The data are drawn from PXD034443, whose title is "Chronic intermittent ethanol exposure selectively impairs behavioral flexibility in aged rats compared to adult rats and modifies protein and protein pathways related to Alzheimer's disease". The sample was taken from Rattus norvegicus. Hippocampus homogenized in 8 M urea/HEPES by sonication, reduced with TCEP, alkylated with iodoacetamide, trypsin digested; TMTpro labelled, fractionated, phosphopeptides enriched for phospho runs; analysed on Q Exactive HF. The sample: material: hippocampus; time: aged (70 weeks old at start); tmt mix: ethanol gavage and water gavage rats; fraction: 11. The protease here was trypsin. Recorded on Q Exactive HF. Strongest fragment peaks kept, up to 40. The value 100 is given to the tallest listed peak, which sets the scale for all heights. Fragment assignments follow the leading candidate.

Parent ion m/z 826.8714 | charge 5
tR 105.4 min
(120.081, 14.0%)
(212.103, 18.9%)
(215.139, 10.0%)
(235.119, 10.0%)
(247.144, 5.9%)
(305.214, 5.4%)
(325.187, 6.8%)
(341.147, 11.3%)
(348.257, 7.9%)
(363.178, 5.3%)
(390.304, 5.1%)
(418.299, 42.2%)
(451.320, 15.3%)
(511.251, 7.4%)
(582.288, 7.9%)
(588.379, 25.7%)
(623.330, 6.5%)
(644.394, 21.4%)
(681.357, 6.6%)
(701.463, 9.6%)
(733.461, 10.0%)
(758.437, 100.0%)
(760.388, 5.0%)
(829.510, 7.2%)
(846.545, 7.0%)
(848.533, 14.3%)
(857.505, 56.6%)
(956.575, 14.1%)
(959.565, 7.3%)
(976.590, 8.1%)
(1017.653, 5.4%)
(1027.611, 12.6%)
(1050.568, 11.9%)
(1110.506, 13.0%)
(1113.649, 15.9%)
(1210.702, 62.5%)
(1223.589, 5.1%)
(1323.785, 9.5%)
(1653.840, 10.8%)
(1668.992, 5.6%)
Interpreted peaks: y1 (451.320), y2 (588.379), y3 (701.463), y4 (848.533), y5 (976.590), y6 (1113.649), y7 (1210.702), y8 (1323.785), y11 (1668.992), b1 (418.299), b3 (644.394), b4 (758.437), b5 (857.505), b6 (956.575), b7 (1027.611), y5-NH3 (959.565), a1 (390.304), a5 (829.510), int. PN (212.103), int. PH (235.119), int. VF (247.144), int. PNL (325.187), int. PEN (341.147), int. PHQ (363.178), int. PNLGE (511.251), int. PNLGEA (582.288), int. PHQFI (623.330), int. PHQFIH (760.388), immonium F (120.081), cleaved tag (305.214)
Possible identities:
* [+304.2071]-LPENVVAVPNLGEAVQDADLLVFVIPHQFIHK[+304.2071] - 0.90
Mods: a TMTpro tag on the N-terminus and a TMTpro tag on K32; Monoisotopic mass: 4129.3225 Da; Precursor mass error: -0.5 ppm; Share of listed intensity explained: 86%; Bond coverage: 15 of 31